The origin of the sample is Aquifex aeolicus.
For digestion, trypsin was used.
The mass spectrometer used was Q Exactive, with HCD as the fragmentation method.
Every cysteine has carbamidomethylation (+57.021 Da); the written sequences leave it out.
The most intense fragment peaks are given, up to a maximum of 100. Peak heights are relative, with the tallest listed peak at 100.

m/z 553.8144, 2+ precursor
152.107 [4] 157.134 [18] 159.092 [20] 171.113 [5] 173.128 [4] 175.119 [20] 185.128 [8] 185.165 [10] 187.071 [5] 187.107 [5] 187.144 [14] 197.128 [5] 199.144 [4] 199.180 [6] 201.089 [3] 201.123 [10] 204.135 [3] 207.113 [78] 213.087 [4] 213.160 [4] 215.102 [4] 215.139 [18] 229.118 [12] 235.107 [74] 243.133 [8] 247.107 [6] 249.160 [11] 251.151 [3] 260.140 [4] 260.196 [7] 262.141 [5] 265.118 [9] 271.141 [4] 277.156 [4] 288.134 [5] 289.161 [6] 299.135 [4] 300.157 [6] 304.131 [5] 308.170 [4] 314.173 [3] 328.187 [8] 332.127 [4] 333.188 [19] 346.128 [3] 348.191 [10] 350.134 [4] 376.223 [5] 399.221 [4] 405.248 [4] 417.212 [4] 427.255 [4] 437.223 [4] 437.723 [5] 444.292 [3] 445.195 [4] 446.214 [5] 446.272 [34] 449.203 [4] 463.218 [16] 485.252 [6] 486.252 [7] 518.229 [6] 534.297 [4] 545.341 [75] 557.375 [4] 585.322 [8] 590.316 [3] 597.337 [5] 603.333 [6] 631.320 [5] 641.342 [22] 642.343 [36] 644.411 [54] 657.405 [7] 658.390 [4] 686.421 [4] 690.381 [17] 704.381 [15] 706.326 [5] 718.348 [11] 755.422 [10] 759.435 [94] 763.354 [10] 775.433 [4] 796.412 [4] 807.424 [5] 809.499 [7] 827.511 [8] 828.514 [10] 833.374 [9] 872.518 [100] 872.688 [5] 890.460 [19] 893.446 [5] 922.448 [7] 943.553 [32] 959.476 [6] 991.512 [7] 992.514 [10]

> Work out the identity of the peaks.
[(157.134, "int AL-CO"), (175.119, "y1"), (185.128, "int AL"), (185.165, "int VL-CO"), (187.107, "int DV-CO"), (199.144, "int VV"), (201.123, "int LD-CO"), (207.113, "a2"), (213.160, "int VL"), (215.102, "int DV"), (229.118, "int LD"), (235.107, "b2"), (300.157, "int ALD"), (314.173, "int DVV"), (328.187, "int LDV"), (333.188, "y3"), (348.191, "b3"), (399.221, "int ALDV"), (427.255, "int LDVV"), (446.272, "y4"), (463.218, "b4"), (545.341, "y5"), (644.411, "y6"), (759.435, "y7"), (872.518, "y8"), (943.553, "y9")]

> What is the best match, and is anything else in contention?
YALDVVLASR
Estimated confidence: 0.99

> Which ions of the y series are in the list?
y1, y3, y4, y5, y6, y7, y8 and y9.

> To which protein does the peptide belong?
Phosphoribosylamine--glycine ligase (purD, O66949), residues 325 to 334.

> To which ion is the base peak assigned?
m/z 872.518 corresponds to y8, i.e. the last 8 residues (LDVVLASR), charge 1+.

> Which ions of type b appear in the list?
b2, b3 and b4.